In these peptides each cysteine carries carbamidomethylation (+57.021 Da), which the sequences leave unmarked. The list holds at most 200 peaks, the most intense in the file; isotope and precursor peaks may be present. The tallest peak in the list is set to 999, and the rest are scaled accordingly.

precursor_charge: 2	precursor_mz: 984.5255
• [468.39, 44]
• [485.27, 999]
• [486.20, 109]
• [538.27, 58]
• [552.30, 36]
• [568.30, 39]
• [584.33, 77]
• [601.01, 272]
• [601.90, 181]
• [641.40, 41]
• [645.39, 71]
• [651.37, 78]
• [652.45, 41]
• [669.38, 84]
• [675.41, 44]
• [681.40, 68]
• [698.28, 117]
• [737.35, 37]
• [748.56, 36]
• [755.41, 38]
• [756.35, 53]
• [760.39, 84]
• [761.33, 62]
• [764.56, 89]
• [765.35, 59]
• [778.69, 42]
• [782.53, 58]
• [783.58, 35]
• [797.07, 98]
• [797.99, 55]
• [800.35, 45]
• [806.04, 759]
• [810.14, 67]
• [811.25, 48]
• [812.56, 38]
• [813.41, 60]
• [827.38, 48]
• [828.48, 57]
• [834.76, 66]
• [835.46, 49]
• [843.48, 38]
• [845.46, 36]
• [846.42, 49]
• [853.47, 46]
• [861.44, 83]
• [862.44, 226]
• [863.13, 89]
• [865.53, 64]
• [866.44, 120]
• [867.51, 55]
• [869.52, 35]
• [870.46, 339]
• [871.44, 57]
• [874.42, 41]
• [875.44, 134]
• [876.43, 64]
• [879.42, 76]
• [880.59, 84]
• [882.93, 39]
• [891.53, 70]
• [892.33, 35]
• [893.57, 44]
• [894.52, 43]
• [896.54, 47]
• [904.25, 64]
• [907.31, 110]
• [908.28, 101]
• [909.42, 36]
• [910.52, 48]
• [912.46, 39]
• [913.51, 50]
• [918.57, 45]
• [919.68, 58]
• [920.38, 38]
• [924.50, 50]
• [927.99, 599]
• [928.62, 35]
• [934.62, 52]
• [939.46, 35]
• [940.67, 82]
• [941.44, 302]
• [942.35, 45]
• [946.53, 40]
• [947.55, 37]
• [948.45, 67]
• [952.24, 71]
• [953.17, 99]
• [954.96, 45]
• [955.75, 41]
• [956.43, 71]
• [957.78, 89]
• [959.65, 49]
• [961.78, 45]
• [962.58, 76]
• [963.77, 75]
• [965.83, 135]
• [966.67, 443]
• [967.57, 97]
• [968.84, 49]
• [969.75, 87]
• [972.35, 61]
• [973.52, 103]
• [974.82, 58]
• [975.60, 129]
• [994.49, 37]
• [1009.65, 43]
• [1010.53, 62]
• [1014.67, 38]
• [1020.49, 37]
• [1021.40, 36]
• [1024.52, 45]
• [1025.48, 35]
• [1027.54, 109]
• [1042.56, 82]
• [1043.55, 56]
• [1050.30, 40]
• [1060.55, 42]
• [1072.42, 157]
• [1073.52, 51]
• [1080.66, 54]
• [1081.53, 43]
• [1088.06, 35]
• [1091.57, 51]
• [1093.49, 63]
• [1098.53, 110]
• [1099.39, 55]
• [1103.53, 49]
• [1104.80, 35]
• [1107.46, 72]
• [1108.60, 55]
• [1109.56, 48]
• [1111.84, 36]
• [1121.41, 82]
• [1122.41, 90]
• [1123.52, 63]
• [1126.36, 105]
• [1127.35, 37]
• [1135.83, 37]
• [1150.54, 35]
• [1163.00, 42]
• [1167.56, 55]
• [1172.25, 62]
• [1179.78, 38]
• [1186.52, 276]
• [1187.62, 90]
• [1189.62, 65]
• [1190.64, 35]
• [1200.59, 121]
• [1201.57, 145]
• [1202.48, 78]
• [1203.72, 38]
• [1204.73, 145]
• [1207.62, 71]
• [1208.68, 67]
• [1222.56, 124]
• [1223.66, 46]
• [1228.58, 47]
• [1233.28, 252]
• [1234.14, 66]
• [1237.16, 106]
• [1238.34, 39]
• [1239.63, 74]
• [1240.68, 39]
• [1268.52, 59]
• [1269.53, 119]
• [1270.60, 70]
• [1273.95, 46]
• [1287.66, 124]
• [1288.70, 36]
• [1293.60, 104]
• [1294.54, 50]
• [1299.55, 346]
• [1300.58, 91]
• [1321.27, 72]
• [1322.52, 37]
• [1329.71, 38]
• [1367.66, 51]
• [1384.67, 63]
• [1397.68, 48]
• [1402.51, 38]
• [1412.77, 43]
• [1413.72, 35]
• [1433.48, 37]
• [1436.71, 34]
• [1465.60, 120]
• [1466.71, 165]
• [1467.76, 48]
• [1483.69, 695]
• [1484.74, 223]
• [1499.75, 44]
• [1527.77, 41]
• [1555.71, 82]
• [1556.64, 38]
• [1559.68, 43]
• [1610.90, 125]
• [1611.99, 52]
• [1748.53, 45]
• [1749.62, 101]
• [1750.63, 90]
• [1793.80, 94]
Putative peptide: LMLPTILNMAGDNVPNVR
Confidence: 99%
Elemental formula: C85H146N24O25S2 | Matched intensity: 42% | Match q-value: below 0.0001 | Measured neutral mass: 1967.036 Da
Explained peaks:
* 485.27 = y4
* 486.20 = y4 M+1
* 538.27 = b5-H2O
* 584.33 = y5
* 651.37 = b6-H2O
* 652.45 = b6-H2O M+1
* 669.38 = b6
* 698.28 = y6
* 782.53 = b7
* 783.58 = b7 M+1
* 797.07 = y15-H2O^2
* 806.04 = y15^2
* 813.41 = y7
* 862.44 = y16^2
* 870.46 = y8
* 871.44 = y8 M+1
* 879.42 = b8-NH3
* 896.54 = b8
* 927.99 = y17^2
* 941.44 = y9
* 942.35 = y9 M+1
* 975.60 = p-H2O^2
* 1010.53 = b9-NH3
* 1027.54 = b9
* 1072.42 = y10
* 1073.52 = y10 M+1
* 1080.66 = b10-H2O
* 1098.53 = b10
* 1099.39 = b10 M+1
* 1186.52 = y11
* 1187.62 = y11 M+1
* 1299.55 = y12
* 1300.58 = y12 M+1
* 1367.66 = b13-NH3
* 1384.67 = b13
* 1412.77 = y13
* 1413.72 = y13 M+1
* 1466.71 = b14-NH3
* 1467.76 = b14-NH3 M+1
* 1483.69 = b14
* 1484.74 = b14 M+1
* 1610.90 = y15
* 1611.99 = y15 M+1
* 1793.80 = b17

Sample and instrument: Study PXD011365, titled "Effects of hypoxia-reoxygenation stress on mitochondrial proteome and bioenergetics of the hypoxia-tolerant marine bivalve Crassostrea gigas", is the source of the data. Sample organism: Magallana gigas. Experimental condition: material: gill mitochondria; extract: phosphoprotein-enriched mitochondrial proteins. Proteolytic enzyme: trypsin. Fragments were measured at unit resolution, so match them within 0.5 m/z.